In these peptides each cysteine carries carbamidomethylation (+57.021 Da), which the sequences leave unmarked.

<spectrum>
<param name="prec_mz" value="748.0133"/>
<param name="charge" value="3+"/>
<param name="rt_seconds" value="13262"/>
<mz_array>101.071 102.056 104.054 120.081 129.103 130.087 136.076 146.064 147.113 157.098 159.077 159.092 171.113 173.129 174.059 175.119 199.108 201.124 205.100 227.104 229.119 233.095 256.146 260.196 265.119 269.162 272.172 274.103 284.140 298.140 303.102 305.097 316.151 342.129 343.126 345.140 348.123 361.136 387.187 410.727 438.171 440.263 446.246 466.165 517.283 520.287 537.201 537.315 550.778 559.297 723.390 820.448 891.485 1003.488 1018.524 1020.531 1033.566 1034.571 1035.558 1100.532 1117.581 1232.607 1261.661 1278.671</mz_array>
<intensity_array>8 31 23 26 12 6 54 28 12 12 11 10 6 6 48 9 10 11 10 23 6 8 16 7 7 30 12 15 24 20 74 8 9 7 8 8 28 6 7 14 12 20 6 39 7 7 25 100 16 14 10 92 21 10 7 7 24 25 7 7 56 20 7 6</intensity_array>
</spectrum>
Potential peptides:
1. [Acetyl]-MEYASDASLDPEAPWPPAPR	0.99
Precursor mass error: +5.9 ppm; Bond coverage: 14 of 19; Organism: Homo sapiens; Measured neutral mass: 2241.018 Da; Order taken from the database: S5-L9, P17-A18
Annotated peaks: y1 at 175.119, y2 at 272.172, y4 at 440.263, y5 at 537.315, y5^2 at 269.162, y6 at 723.390, y7 at 820.448, y7^2 at 410.727, y8 at 891.485, y8^2 at 446.246, y9 at 1020.531, y10 at 1117.581, y10^2 at 559.297, y11 at 1232.607, b1 at 174.059, b2 at 303.102, b3 at 466.165, b4 at 537.201, y5-NH3 at 520.287, y10-NH3^2 at 550.778, a1 at 146.064, a3 at 438.171, internal AS at 159.077, internal SL-CO at 173.129, internal PE-CO at 199.108, internal SL at 201.124, internal PE at 227.104, internal LD at 229.119, internal PW-CO at 256.146, internal ASD at 274.103, internal PW at 284.140, internal PEA at 298.140, internal SLD at 316.151, internal DPE at 342.129, internal ASDA at 345.140, internal SDAS at 361.136, internal DASL at 387.187, E immonium at 102.056, M immonium at 104.054, Y immonium at 136.076, W immonium at 159.092

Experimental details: Sample: Homo sapiens. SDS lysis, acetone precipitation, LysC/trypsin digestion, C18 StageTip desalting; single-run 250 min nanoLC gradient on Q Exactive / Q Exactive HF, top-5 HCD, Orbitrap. Sample details: material: cell line; strain: IGROV1. Digestion protease: trypsin. Precursor fragmentation: HCD.